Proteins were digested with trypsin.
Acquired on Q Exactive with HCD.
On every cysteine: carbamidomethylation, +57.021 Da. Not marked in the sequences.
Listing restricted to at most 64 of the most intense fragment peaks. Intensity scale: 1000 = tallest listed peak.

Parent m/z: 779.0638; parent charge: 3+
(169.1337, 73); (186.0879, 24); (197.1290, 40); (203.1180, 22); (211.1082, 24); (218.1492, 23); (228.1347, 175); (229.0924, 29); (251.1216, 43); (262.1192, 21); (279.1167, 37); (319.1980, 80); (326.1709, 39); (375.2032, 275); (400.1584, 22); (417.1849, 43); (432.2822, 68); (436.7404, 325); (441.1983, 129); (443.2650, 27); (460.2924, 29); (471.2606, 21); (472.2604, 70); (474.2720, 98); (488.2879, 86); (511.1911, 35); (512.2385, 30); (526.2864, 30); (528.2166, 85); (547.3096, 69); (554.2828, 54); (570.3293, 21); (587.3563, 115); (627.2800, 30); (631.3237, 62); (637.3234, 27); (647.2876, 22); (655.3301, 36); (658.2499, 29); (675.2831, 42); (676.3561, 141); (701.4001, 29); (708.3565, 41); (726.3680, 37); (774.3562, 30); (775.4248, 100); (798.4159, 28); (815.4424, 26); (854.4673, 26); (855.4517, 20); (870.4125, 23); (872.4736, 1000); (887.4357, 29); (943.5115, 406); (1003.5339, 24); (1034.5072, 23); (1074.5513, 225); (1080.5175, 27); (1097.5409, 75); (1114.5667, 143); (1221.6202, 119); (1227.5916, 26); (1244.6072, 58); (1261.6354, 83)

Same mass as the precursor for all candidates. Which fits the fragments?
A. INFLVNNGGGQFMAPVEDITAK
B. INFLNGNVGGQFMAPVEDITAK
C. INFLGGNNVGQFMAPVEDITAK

A, sequence INFLVNNGGGQFMAPVEDITAK. Matches among the b and y ions: 19 for A, 17 for B and 17 for C.

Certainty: confident, 99%
Labelled peaks: 218.15 -> y2, 319.20 -> y3, 432.28 -> y4, 547.31 -> y5, 676.36 -> y6, 775.42 -> y7, 436.74 -> y8++, 943.51 -> y9, 472.26 -> y9++, 1074.55 -> y10, 1221.62 -> y11, 228.13 -> b2, 375.20 -> b3, 488.29 -> b4, 587.36 -> b5, 701.40 -> b6, 815.44 -> b7, 1114.57 -> b11, 1261.64 -> b12, 211.11 -> b2-NH3, 471.26 -> b4-NH3, 570.33 -> b5-NH3, 798.42 -> b7-NH3, 1097.54 -> b11-NH3, 1244.61 -> b12-NH3, 460.29 -> a4, 169.13 -> int. PV-CO, 186.09 -> int. GQ, 197.13 -> int. PV, 229.09 -> int. NN, 251.12 -> int. FM-CO, 262.12 -> int. NF, 279.12 -> int. FM, 326.17 -> int. PVE, 441.20 -> int. PVED, 474.27 -> int. NFLV, 554.28 -> int. PVEDI, 655.33 -> int. PVEDIT